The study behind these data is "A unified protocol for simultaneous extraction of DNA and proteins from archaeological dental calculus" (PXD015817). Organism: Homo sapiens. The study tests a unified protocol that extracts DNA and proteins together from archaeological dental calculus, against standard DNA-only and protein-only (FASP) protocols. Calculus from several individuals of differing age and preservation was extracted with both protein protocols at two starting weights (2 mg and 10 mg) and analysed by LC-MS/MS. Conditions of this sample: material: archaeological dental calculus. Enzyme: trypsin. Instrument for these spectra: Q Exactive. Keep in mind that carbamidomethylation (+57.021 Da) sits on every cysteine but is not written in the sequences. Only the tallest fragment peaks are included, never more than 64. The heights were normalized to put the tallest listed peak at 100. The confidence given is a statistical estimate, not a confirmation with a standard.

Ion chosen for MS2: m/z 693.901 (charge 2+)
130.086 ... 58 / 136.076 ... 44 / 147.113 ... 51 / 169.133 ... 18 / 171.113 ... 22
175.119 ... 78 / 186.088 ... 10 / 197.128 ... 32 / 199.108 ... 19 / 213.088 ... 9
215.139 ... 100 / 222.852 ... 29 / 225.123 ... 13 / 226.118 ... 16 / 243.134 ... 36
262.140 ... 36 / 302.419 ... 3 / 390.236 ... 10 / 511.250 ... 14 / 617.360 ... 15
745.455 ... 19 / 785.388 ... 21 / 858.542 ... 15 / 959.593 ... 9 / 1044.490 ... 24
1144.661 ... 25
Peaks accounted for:
| m/z | ion |
|---|---|
| 147.113 | y1 +K |
| 262.140 | y2 +D |
| 390.236 | y3 +K |
| 617.360 | y5 +NI |
| 745.455 | y6 +K |
| 858.542 | y7 +I |
| 959.593 | y8 +T |
| 1144.661 | y10 +AN |
| 243.134 | b2 +EL |
| 130.086 | y1-NH3 |
| 225.123 | b2-H2O |
| 511.250 | b5-H2O |
| 215.139 | a2 |
| 186.088 | AN internal |
Match: ELANTIKNIKDK
Match confidence: almost certain, 99%
Calculated mass: 1385.7878 Da | Share of listed intensity explained: 57% | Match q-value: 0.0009 | Protein: Protein S100-A12 (S100A12, P80511) | Position in protein: 40-51 | Measured neutral mass: 1385.787 Da